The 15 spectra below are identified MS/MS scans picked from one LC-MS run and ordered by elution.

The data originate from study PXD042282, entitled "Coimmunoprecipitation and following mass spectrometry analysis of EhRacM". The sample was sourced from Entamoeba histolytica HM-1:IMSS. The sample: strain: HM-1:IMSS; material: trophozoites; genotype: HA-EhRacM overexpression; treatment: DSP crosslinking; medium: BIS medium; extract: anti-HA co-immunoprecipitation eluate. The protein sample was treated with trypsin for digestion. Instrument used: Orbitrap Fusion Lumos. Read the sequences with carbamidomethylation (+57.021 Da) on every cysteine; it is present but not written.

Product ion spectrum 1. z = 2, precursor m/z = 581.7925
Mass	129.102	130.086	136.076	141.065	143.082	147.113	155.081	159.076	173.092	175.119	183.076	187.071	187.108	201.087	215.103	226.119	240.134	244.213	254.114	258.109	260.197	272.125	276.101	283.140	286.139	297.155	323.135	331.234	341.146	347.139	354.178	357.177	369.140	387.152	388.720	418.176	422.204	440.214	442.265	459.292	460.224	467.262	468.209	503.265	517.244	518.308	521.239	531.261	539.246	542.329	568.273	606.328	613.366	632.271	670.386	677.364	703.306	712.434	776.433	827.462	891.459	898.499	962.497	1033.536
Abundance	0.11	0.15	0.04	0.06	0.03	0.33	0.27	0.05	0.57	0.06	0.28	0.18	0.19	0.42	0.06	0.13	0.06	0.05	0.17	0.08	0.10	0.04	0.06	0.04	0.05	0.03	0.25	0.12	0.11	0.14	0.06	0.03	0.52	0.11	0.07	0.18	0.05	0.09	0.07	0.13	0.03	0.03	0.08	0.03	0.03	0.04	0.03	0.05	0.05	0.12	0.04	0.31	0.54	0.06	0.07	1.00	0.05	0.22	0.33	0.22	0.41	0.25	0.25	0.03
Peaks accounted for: y(6) (677.36) | a(2) (173.09) | y(6)-CH4SO (613.37) | b(4)-H2O (369.14) | b(2) (201.09) | y(8) (891.46) | y(1) (147.11) | y(7) (776.43) | y(5) (606.33) | b(2)-H2O (183.08) | y(9) (962.50) | y(9)-CH4SO (898.50) | y(7)-CH4SO (712.43) | y(8)-CH4SO (827.46) | internal DV-CO (187.11) | internal AD (187.07) | internal AM(ox)QA (418.18) | b(3)-H2O (254.11) | y(1)-NH3 (130.09) | internal AM(ox)Q (347.14) | y(4) (459.29) | y(3) (331.23) | y(5)-CH4SO (542.33) | y(1)-H2O (129.10) | b(4) (387.15) | y(2) (260.20) | internal AAD (258.11) | b(5)-H2O (468.21) | y(4)-NH3 (442.27) | y(7)(2+) (388.72) | internal DV (215.10) | internal M(ox)Q (276.10) | b(6)-H2O (539.25) | internal ADV (286.14) | internal AD-CO (159.08) | b(3) (272.13) | internal M(ox)QAI (460.22) | y(10) (1033.54) | internal AADV (357.18) | internal AA (143.08)
Top hit: EAADVAM(ox)QAIK
Certainty: 99%
Lower-ranked matches: n/a
Formula: C48H83N13O18S

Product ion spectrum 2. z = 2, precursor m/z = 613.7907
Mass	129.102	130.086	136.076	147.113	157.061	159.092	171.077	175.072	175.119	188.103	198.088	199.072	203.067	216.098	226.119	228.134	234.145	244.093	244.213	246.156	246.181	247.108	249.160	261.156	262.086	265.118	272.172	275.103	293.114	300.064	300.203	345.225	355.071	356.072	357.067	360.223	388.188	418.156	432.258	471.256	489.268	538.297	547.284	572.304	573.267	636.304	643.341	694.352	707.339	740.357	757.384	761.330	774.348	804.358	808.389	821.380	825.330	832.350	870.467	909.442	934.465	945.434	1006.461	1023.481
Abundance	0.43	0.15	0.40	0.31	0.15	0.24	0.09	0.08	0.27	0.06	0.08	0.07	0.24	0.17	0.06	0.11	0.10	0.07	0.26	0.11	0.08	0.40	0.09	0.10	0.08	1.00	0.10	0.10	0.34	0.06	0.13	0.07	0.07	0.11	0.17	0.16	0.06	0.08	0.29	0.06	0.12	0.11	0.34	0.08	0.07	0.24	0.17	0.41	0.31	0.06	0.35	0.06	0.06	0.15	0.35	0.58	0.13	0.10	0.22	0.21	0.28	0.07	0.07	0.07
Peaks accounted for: a(2) (265.12) | y(7) (821.38) | y(1)-H2O (129.10) | imm(Y) (136.08) | y(7)-CH4SO (757.38) | b(2) (293.11) | y(1) (147.11) | y(6) (707.34) | y(8) (934.47) | y(5) (636.30) | y(8)-CH4SO (870.47) | y(6)-CH4SO (643.34) | y(3) (360.22) | y(1)-NH3 (130.09) | y(7)-NH3 (804.36) | y(4) (489.27) | b(2)-H2O (275.10) | y(2) (246.18) | y(5)-CH4SO (572.30) | b(5)-H2O (573.27) | b(3)-H2O (388.19) | y(4)-H2O (471.26)
Top hit: EYLNAM(ox)ENVK
Certainty: 99%
Lower-ranked matches: n/a
Formula: C52H83N13O19S
Protein: methionine--tRNA ligase (EHI_079860, C4M2K7)
Taxon: Entamoeba histolytica

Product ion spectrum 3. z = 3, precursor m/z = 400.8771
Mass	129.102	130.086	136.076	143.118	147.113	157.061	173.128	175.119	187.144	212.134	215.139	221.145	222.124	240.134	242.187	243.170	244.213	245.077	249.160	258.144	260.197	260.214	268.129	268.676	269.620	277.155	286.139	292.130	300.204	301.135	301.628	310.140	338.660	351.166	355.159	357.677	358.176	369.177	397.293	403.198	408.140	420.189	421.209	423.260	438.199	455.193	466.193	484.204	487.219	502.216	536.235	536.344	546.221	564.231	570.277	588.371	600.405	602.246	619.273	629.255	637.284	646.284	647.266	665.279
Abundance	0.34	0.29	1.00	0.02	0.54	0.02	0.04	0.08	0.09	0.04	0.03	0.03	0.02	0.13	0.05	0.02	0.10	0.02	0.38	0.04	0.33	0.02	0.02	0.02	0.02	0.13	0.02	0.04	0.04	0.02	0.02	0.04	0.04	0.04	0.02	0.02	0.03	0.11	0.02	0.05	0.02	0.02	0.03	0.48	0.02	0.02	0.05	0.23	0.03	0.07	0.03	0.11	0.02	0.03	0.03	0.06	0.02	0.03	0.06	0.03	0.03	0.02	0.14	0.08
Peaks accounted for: imm(Y) (136.08) | y(1) (147.11) | y(3) (423.26) | internal YI-CO (249.16) | y(1)-H2O (129.10) | y(2) (260.20) | y(1)-NH3 (130.09) | b(4)-H2O (484.20) | b(5)-H2O (647.27) | internal YI (277.16) | b(2)-H2O (240.13) | y(4) (536.34) | b(3)-H2O (369.18) | b(5) (665.28) | b(4) (502.22) | y(2)-H2O (242.19) | y(3)(2+) (212.13) | b(2) (258.14) | a(5) (637.28) | internal KEDY (536.24) | internal EDY (408.14) | internal ED (245.08) | y(4)(2+) (268.68) | y(2)-NH3 (243.17)
Top hit: EKEDYIYLK
Certainty: 99%
Lower-ranked matches: n/a
Formula: C56H85N11O18
Protein: UDP-glucose:glycoprotein glucosyltransferase, putative (EHI_015280, C4M0W6)
Taxon: Entamoeba histolytica

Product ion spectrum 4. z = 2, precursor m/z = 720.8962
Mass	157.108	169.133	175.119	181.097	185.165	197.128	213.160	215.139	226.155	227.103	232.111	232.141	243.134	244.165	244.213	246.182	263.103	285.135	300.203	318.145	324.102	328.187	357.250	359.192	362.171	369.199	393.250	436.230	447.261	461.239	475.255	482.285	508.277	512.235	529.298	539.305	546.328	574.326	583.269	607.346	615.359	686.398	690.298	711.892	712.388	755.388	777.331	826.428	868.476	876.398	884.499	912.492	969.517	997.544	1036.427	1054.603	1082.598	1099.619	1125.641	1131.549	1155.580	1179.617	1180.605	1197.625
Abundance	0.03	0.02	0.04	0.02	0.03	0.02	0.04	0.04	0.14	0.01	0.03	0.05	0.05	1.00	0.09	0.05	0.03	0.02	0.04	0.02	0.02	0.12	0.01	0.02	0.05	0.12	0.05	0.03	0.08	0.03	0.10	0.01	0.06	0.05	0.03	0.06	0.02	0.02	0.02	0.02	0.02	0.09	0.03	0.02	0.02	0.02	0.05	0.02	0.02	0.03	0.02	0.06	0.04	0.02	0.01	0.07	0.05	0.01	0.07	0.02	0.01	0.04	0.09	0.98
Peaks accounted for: y(2) (244.17) | b(11) (1197.63) | y(2)-H2O (226.16) | b(11)-NH3 (1180.61) | b(6) (686.40) | a(10) (1054.60) | b(8) (912.49) | b(10) (1082.60) | internal PEGLD (512.24) | b(9) (969.52) | b(11)-H2O (1179.62) | y(5) (529.30) | precursor-NH3(2+) (712.39) | b(5) (615.36) | y(3) (359.19) | y(7) (755.39) | precursor-H2O(2+) (711.89) | y(8) (826.43) | internal PV (197.13) | a(8) (884.50) | internal PV-CO (169.13) | internal PE (227.10)
Top hit: RPVYVAPEGLDPK
Certainty: 99%
Lower-ranked matches: n/a
Formula: C66H105N17O19
Protein: Calponin homology domain protein, putative (EHI_199000, C4LWU6)
Taxon: Entamoeba histolytica

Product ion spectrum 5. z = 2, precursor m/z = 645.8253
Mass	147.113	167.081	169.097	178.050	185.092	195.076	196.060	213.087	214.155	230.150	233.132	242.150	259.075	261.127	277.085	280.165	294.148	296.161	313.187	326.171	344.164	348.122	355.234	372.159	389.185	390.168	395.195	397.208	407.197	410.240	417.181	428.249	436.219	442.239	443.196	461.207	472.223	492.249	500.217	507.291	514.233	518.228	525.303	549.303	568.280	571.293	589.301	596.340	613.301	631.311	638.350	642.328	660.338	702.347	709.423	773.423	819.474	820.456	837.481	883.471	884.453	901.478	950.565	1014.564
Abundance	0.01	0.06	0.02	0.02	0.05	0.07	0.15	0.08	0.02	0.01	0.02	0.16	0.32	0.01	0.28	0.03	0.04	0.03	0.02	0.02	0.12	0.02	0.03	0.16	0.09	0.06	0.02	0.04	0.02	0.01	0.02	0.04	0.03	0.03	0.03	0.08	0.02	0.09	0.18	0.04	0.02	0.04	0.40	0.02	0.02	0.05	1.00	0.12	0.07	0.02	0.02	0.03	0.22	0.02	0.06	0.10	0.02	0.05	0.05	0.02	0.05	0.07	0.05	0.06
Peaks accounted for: y(5) (589.30) | y(5)-CH4SO (525.30) | b(2)-H2O (259.08) | b(2) (277.09) | y(6) (660.34) | b(4)-H2O (500.22) | internal IQ (242.15) | b(3)-H2O (372.16) | y(6)-CH4SO (596.34) | y(7) (773.42) | internal M(ox)IQ (389.19) | y(4) (492.25) | b(2)-CH4SO (213.09) | b(5)-H2O (613.30) | y(8) (901.48) | y(7)-CH4SO (709.42) | b(3) (390.17) | y(9) (1014.56) | y(8)-NH3 (884.45) | y(9)-CH4SO (950.57) | y(5)-H2O (571.29) | y(8)-CH4SO (837.48) | y(2) (294.15) | b(4) (518.23) | y(4)-CH4SO (428.25) | y(8)-H2O(2+) (442.24) | internal IQL (355.23) | internal PPT (296.16) | y(6)-H2O (642.33) | internal PPTM(ox) (443.20) | internal QLA (313.19) | b(5) (631.31) | y(3) (395.20) | internal IQ-CO (214.16) | b(6) (702.35) | b(3)-CH4SO (326.17) | y(8)-H2O (883.47) | b(6)-CH4SO (638.35) | internal AP (169.10) | internal M(ox)I-CO (233.13) | y(1) (147.11) | internal M(ox)I (261.13) | y(2)-CH4SO (230.15) | internal QLAP (410.24)
Top hit: EM(ox)IQLAPPTM(ox)K
Certainty: 99%
Lower-ranked matches: n/a
Formula: C55H95N13O18S2

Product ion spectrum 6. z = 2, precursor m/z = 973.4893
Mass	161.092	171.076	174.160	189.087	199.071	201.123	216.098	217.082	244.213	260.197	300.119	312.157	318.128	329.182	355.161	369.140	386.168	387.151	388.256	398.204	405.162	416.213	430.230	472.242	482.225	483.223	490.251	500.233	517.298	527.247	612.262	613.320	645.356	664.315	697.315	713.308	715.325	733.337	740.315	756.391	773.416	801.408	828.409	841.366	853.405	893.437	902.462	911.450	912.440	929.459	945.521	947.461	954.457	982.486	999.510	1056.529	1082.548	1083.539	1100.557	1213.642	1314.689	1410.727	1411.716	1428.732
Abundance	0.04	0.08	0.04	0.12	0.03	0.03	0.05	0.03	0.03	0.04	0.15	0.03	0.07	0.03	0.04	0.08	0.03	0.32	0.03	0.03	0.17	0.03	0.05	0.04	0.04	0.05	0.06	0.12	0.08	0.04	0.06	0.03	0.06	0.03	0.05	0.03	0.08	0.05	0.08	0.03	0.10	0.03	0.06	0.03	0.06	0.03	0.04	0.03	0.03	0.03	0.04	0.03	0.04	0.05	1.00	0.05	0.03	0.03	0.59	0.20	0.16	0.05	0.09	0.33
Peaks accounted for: y(8) (999.51) | y(9) (1100.56) | y(12) (1428.73) | b(4)-H2O (387.15) | y(10) (1213.64) | b(4) (405.16) | y(11) (1314.69) | b(3)-H2O (300.12) | b(5)-H2O (500.23) | b(2) (189.09) | y(6) (773.42) | y(12)-NH3 (1411.72) | b(2)-H2O (171.08) | y(4) (517.30) | b(7)-H2O (715.33) | internal PEQQEQ (740.32) | b(3) (318.13) | internal PEQQE (612.26) | y(5) (645.36) | b(8)-H2O (828.41) | y(8)-NH3 (982.49) | internal PEQQ (483.22) | y(12)-H2O (1410.73) | internal NT (216.10) | internal NTLT (430.23) | b(7) (733.34) | a(2) (161.09) | y(7) (902.46) | internal PEQ (355.16) | y(2) (260.20) | y(9)-NH3 (1083.54) | internal ES-H2O (199.07) | y(9)-H2O (1082.55) | b(9)-H2O (929.46) | y(6)-NH3 (756.39) | internal INT (329.18) | internal ES (217.08) | internal SI (201.12) | internal SINT (416.21) | y(3) (388.26) | b(9) (947.46) | internal EQQ (386.17)
Top hit: STESINTLTPEQQEQLK
Certainty: 99%
Lower-ranked matches: n/a
Formula: C81H136N22O33
Protein: 5'-3' exoribonuclease (EHI_133330, C4MB40)
Taxon: Entamoeba histolytica

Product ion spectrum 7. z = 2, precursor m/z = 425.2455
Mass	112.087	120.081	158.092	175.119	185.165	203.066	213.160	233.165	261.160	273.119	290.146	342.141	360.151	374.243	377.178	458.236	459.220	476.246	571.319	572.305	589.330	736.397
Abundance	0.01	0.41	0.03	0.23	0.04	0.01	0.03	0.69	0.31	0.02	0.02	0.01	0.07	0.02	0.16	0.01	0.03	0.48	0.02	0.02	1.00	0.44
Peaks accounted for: y(5) (589.33) | a(2) (233.17) | y(4) (476.25) | y(6) (736.40) | imm(F) (120.08) | b(2) (261.16) | y(1) (175.12) | y(3) (377.18) | y(3)-NH3 (360.15) | internal IV-CO (185.17) | y(4)-NH3 (459.22) | internal IV (213.16) | y(1)-NH3 (158.09) | b(3) (374.24) | y(2)-NH3 (273.12) | y(2) (290.15) | y(5)-NH3 (572.31) | y(5)-H2O (571.32) | y(4)-H2O (458.24) | imm(R-NH3) (112.09) | internal SD (203.07)
Top hit: IFIVSDR
Certainty: 99%
Lower-ranked matches: n/a
Formula: C39H64N10O11

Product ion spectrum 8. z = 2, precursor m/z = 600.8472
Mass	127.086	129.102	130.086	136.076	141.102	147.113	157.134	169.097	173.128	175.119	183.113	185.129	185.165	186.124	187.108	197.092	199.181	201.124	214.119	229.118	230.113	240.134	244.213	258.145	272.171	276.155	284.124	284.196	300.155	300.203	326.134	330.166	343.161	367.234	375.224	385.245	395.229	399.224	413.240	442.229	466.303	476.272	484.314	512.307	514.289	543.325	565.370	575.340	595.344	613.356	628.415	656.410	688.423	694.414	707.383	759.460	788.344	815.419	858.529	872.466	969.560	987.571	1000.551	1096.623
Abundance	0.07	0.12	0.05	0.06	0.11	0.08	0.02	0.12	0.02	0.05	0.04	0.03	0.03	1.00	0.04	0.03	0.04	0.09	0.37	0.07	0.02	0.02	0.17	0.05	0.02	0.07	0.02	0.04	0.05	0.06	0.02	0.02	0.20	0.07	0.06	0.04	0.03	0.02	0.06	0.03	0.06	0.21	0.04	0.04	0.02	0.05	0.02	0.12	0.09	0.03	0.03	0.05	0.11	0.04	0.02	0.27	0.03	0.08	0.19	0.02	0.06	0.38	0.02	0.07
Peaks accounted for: a(2) (186.12) | y(9) (987.57) | b(2) (214.12) | y(7) (759.46) | y(4) (476.27) | b(3) (343.16) | y(8) (858.53) | y(5) (575.34) | y(1)-H2O (129.10) | y(6) (688.42) | internal VT (201.12) | y(1) (147.11) | internal VE (229.12) | y(2) (276.16) | internal EVAL (413.24) | y(9)-H2O (969.56) | y(3) (375.22) | internal EVA (300.16) | y(2)-H2O (258.15) | y(1)-NH3 (130.09) | internal ALVT (385.25) | internal VAL (284.20) | internal VT-H2O (183.11) | b(2)-NH3 (197.09) | b(4) (442.23) | internal AL (185.13) | internal AL-CO (157.13) | b(3)-NH3 (326.13) | internal VEVA (399.22) | internal TVE (330.17) | internal VT-CO (173.13)
Top hit: NVEVALVTVEK
Certainty: 99%
Lower-ranked matches: n/a
Formula: C53H93N13O18
Protein: Proteasome subunit alpha type-5 (EHI_004760, Q94561)
Taxon: Entamoeba histolytica

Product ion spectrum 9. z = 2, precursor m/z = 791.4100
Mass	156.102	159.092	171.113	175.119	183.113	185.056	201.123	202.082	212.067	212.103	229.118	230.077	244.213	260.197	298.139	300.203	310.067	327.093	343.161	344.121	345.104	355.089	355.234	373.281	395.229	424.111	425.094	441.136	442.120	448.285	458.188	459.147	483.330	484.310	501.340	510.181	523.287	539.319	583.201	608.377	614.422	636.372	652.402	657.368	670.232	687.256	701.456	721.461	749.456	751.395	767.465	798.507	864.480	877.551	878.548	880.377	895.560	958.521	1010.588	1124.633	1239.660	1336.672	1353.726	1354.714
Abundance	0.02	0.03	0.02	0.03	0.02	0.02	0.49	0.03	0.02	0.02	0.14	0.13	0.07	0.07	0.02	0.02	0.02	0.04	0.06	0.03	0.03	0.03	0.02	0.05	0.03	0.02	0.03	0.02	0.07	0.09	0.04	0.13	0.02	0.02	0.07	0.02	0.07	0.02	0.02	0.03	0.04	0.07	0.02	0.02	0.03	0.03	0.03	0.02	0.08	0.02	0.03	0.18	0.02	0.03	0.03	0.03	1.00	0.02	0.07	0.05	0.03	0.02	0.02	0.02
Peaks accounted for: y(8) (895.56) | a(2) (201.12) | y(7) (798.51) | b(2) (229.12) | internal ND (230.08) | internal NDND (459.15) | y(8)(2+) (448.29) | internal PPSLQ (523.29) | y(9) (1010.59) | y(4) (501.34) | internal PPSLQL (636.37) | y(2) (260.20) | b(3) (343.16) | y(3) (373.28) | y(10) (1124.63) | b(4) (458.19) | y(5) (614.42) | y(11) (1239.66) | b(6)-NH3 (670.23) | internal NDN (344.12) | y(8)-H2O isotope (878.55) | internal DND (345.10) | internal PPSL (395.23) | y(8)-H2O (877.55) | y(6) (701.46) | b(6) (687.26) | internal ND-CO (202.08) | y(4)-NH3 (484.31) | y(12)-NH3 (1336.67) | internal PSLQL (539.32) | internal LQL (355.23) | internal PSLQLL (652.40) | y(4)-H2O (483.33)
Top hit: DINDNDPPSLQLLK
Certainty: 99%
Lower-ranked matches: n/a
Formula: C68H112N18O25
Protein: Autophagy protein 5 (EHI_022880, C4LUK1)
Taxon: Entamoeba histolytica

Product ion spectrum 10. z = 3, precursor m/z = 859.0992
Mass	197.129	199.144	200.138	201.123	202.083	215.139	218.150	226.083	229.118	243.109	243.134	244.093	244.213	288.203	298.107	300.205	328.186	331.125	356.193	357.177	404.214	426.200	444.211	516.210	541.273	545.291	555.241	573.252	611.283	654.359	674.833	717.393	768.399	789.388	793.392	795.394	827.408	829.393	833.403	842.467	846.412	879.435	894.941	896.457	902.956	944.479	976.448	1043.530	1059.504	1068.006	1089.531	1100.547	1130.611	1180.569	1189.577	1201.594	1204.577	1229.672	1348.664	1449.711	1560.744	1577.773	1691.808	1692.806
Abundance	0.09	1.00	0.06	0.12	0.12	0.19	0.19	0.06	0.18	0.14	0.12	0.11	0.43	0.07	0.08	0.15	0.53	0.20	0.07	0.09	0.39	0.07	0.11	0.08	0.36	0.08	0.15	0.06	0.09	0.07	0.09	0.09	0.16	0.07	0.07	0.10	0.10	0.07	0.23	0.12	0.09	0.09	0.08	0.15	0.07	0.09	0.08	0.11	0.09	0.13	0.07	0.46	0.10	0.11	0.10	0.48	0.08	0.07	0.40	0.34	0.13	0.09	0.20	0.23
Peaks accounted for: b(2) (199.14) | b(3) (328.19) | y(11) (1201.59) | y(10) (1100.55) | y(12) (1348.66) | y(4) (404.21) | y(5) (541.27) | y(13) (1449.71) | y(15) isotope (1692.81) | internal SNE (331.13) | y(15) (1691.81) | y(2) (218.15) | internal EL-CO (215.14) | internal VE (229.12) | y(7) (768.40) | y(8) (896.46) | internal NQ (243.11) | y(19)(2+) (1068.01) | y(14)-NH3 (1560.74) | internal SN (202.08) | y(2)-NH3 (201.12) | internal EL (243.13) | internal NE (244.09) | y(9) (1043.53) | y(21)-NH3(2+) (1180.57) | internal ELSN (444.21) | y(12)(2+) (674.83) | internal NEL (357.18) | y(19)-NH3(2+) (1059.50) | y(15)(2+) (846.41) | y(14) (1577.77) | y(8)-NH3 (879.44) | y(6) (654.36) | y(16)(2+) (902.96) | y(14)(2+) (789.39) | internal LNQ (356.19) | y(2)-H2O (200.14) | internal NE-H2O (226.08)
Top hit: VVELSNELNQTFTGFQNLHGEAK
Certainty: 99%
Lower-ranked matches: n/a
Formula: C113H175N31O38
Protein: Uncharacterized protein (EHI_070700, C4M5S1)
Taxon: Entamoeba histolytica

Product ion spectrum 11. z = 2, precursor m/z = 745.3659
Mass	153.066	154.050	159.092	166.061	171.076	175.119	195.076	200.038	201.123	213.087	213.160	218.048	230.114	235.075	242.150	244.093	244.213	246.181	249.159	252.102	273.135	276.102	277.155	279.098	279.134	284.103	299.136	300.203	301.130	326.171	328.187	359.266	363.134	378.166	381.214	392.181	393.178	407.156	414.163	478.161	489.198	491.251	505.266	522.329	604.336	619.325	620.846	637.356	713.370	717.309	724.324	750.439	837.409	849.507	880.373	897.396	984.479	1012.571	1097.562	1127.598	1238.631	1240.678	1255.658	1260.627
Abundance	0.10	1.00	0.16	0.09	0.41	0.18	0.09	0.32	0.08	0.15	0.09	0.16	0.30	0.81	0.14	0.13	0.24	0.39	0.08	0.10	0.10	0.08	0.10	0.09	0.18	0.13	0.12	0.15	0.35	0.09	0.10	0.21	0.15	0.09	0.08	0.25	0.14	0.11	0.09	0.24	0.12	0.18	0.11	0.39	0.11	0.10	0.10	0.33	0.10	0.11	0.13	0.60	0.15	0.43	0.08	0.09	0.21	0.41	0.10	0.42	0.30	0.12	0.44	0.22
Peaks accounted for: b(2) (235.08) | y(6) (750.44) | y(10) (1255.66) | y(7) (849.51) | y(9) (1127.60) | b(2)-CH4SO (171.08) | y(8) (1012.57) | y(4) (522.33) | y(2) (246.18) | y(5) (637.36) | y(10)-NH3 (1238.63) | internal LDY (392.18) | b(4) (478.16) | y(3) (359.27) | internal DYVL (491.25) | b(3) (363.13) | b(3)-CH4SO (299.14) | internal QDY (407.16) | internal LDYL (505.27) | y(10)-H2O(2+) (619.33) | internal VLD (328.19) | precursor-CH4SO(2+) (713.37) | internal DYV (378.17) | b(4)-CH4SO (414.16)
Top hit: SM(ox)QDYVLDYLVK
Certainty: 99%
Lower-ranked matches: n/a
Formula: C67H104N14O22S
Protein: Uncharacterized protein (EHI_124350, C4LZH3)
Taxon: Entamoeba histolytica

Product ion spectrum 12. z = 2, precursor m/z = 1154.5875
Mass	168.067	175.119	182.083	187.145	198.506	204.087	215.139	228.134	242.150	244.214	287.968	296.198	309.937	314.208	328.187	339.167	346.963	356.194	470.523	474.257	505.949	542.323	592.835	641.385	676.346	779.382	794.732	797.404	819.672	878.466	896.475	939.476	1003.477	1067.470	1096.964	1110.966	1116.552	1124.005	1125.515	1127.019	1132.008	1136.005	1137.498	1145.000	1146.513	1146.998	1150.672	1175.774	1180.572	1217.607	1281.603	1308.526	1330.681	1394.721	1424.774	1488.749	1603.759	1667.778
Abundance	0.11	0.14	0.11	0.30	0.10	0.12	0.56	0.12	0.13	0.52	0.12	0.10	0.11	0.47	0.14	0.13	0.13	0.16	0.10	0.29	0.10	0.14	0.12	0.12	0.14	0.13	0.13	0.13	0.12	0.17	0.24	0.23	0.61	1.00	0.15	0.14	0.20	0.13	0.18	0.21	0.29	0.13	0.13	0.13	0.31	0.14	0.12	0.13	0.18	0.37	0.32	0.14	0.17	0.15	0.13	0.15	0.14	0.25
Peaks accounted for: y(9) (1067.47) | y(9)-CH4SO (1003.48) | b(2) (215.14) | b(3) (314.21) | y(11)-CH4SO (1217.61) | y(11) (1281.60) | a(2) (187.15) | y(4) (474.26) | y(15) (1667.78) | b(9)-H2O (896.48) | y(10) (1180.57) | internal VLD (328.19) | b(5) (542.32) | b(6) (641.39) | b(3)-H2O (296.20)
Top hit: TIVLDVDGTLTLPTM(ox)M(ox)TPTEK
Certainty: 90%
Lower-ranked matches: n/a
Formula: C99H170N22O36S2
Protein: Haloacid dehalogenase-like hydrolase (EHI_151930, C4LSN2)
Taxon: Entamoeba histolytica

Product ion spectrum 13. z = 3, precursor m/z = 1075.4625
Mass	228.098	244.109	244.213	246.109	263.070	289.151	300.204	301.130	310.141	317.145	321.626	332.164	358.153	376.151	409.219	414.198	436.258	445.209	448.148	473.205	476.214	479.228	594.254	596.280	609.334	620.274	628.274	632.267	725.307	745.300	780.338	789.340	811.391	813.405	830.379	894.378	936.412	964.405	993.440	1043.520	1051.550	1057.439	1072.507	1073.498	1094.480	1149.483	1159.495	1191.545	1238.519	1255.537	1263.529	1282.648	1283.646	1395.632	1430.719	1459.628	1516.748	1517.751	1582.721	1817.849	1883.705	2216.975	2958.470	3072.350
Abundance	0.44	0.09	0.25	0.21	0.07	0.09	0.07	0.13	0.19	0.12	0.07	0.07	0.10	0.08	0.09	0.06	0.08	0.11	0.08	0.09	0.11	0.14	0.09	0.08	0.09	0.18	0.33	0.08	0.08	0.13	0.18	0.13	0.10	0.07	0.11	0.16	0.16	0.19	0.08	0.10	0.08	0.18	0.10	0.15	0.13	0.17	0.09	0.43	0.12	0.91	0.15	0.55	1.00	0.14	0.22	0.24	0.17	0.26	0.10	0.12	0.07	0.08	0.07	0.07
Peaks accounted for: y(10) (1255.54) | b(3)-H2O (228.10) | y(10)-CH4SO (1191.55) | y(10)(2+) (628.27) | y(12) (1459.63) | b(3) (246.11) | y(16)-NH3(2+) (964.41) | internal PPD (310.14) | internal PPDYF (620.27) | y(8) (1057.44) | y(6) (780.34) | y(7) (894.38) | b(9) (936.41) | y(12)-CH4SO (1395.63) | y(4) (479.23) | b(11) (1094.48) | b(8) (789.34) | b(4) (317.15) | y(10)-NH3 (1238.52) | y(7)-CH4SO (830.38) | internal PTYN (476.21) | internal NWG (358.15) | y(5) (594.25) | a(4) (289.15) | internal PPDY (473.21) | internal PDY (376.15) | internal DNM(ox)A (448.15) | y(8)-CH4SO (993.44) | b(5) (414.20)
Top hit: STGAPPDYFSAGEGQNWGFPTYNWDNM(ox)AK
Certainty: 90%
Lower-ranked matches: n/a
Formula: C145H194N36O47S
Protein: 4-alpha-glucanotransferase (EHI_148560, C4LT26)
Taxon: Entamoeba histolytica

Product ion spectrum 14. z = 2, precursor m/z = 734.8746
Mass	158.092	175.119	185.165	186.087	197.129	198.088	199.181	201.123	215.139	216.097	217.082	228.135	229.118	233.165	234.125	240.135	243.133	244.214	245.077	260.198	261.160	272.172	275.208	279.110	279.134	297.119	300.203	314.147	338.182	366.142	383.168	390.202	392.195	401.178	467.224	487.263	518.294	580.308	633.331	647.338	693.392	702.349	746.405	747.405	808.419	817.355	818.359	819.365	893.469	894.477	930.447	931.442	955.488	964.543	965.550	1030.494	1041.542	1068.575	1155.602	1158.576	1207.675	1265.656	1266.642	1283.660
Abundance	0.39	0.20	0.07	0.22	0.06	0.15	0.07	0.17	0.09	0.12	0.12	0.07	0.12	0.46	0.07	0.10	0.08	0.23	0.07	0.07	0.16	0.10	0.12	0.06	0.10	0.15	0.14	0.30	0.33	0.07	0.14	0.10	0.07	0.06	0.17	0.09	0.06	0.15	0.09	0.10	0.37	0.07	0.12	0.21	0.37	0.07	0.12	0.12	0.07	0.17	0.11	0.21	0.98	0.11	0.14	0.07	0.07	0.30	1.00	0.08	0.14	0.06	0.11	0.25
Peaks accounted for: y(9) (1155.60) | y(7) (955.49) | internal IF-CO (233.17) | a(2) (158.09) | y(5) (693.39) | y(6) (808.42) | y(2) (338.18) | b(3) (314.15) | y(8) (1068.58) | y(10) (1283.66) | b(2) (186.09) | y(1) (175.12) | internal SI (201.12) | y(3) (467.22) | internal IF (261.16) | b(3)-NH3 (297.12) | internal QS-H2O (198.09) | y(4) (580.31) | b(4)-H2O (383.17) | internal QS (216.10) | internal DL (229.12) | y(10)-NH3 (1266.64) | y(10)-H2O(2+) (633.33) | internal IE-CO (215.14) | internal IE (243.13) | y(10)-H2O (1265.66) | b(4) (401.18)
Top hit: NAQSIFDLIEYR
Certainty: 99%
Lower-ranked matches: n/a
Formula: C66H101N17O21
Protein: Sel1 repeat protein (EHI_118000, C4LYY4)
Taxon: Entamoeba histolytica

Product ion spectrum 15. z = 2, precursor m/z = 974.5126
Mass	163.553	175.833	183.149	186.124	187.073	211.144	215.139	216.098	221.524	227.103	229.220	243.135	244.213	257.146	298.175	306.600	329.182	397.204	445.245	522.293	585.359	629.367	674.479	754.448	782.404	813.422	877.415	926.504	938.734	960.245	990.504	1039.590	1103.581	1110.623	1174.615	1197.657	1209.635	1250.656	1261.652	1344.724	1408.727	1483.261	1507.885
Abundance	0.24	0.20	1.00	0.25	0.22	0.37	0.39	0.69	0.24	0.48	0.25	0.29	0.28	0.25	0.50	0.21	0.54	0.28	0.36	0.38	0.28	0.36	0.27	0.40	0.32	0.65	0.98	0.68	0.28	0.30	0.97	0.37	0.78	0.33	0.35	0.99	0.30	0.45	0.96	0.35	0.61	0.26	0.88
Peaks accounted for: y(11)-CH4SO (1197.66) | y(7) (877.42) | y(8) (990.50) | y(11) (1261.65) | y(9) (1103.58) | y(8)-CH4SO (926.50) | y(7)-CH4SO (813.42) | y(12) (1408.73) | internal LSP (298.18) | a(2) (215.14) | b(5)-H2O (522.29) | y(9)-CH4SO (1039.59) | internal PLFSAL (629.37) | internal SPLF (445.25) | y(10) (1174.62) | y(12)-CH4SO (1344.72) | y(10)-CH4SO (1110.62) | b(2) (243.14)
Top hit: ELSPLFSALINEQIAM(ox)R
Certainty: 90%
Lower-ranked matches: n/a
Formula: C86H142N22O27S
Protein: Trs120/TRAPPC9 first Ig-like domain-containing protein (EHI_068540, C4LU45)
Taxon: Entamoeba histolytica